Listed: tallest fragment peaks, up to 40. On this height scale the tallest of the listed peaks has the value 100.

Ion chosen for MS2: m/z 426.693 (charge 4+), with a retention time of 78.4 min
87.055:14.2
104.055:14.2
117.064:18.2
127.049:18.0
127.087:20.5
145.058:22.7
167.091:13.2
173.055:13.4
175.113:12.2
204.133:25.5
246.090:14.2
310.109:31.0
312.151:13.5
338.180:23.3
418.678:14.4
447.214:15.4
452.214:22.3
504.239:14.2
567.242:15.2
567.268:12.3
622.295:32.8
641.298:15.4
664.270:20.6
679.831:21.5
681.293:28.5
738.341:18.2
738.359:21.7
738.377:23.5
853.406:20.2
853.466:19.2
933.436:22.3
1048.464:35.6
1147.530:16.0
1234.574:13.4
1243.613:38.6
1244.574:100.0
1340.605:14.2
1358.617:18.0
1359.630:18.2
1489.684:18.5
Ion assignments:
ion	m/z
y2 +GK	204.133
y3(2+) +E	167.091
y5 +GG	447.214
y6 +G	504.239
y7 +H	641.298
y8 +P	738.359
y12(2+)	622.295
b2 +GS	145.058
y7-H2O(2+)	312.151
y13-NH3	1340.605
b2-H2O	127.049
a2	117.064
immonium N	87.055
immonium M	104.055
Top candidate: GSAMNPVDH(+57.02)PHGGGEGK
Match confidence: 60%
Other candidates: GSAMNPVD(+57.02)HPHGGGEGK (10%); none of these (30%)
The fragments leave the site open.
Neutral mass: 1702.743 Da

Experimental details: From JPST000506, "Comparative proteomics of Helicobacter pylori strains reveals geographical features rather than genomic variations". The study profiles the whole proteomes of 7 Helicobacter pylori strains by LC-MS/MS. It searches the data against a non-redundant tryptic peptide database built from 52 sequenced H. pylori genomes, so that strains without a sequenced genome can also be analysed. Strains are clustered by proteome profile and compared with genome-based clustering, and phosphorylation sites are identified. The sample: organism: Helicobacter pylori. Cleaved with trypsin.